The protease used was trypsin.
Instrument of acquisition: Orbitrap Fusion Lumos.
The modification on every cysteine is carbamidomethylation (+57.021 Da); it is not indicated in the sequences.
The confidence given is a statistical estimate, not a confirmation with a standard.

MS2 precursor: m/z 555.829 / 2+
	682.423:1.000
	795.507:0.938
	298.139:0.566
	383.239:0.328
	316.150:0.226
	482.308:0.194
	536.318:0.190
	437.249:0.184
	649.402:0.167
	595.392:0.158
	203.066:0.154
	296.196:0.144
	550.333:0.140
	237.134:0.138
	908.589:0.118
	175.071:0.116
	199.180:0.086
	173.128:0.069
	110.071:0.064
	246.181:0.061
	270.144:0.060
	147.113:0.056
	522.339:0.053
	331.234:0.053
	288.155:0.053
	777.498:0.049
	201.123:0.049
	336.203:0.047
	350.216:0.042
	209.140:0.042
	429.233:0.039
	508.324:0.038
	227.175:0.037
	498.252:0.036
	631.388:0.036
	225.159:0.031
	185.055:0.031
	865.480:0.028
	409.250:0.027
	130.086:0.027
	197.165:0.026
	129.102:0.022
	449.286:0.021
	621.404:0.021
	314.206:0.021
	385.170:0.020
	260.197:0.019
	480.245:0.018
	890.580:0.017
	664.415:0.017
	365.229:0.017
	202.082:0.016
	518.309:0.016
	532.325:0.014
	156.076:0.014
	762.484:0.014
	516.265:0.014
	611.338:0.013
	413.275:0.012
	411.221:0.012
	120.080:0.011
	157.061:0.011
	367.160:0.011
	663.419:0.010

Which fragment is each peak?
147.113  y1 +K
246.181  y2 +V
383.239  y3 +H
482.308  y4 +V
595.392  y5 +I
682.423  y6 +S
795.507  y7 +L
908.589  y8 +I
203.066  b2 +DS
316.150  b3 +I
429.233  b4 +L
516.265  b5 +S
865.480  b8 +IVH
129.102  y1-H2O
130.086  y1-NH3
365.229  y3-H2O
664.415  y6-H2O
777.498  y7-H2O
890.580  y8-H2O
185.055  b2-H2O
298.139  b3-H2O
411.221  b4-H2O
498.252  b5-H2O
611.338  b6-H2O
175.071  a2
288.155  a3
173.128  int. SI-CO
199.180  int. IL-CO
201.123  int. SI
209.140  int. VH-CO
227.175  int. IL
237.134  int. VH
296.196  int. SIL-H2O
314.206  int. SIL
336.203  int. VHV
350.216  int. IVH
413.275  int. LSIV
437.249  int. SIVH
449.286  int. IVHV
110.071  imm. H

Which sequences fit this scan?
DSILSIVHVK - almost certain, 99%

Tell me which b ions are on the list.
b2, b3, b4, b5 and b8.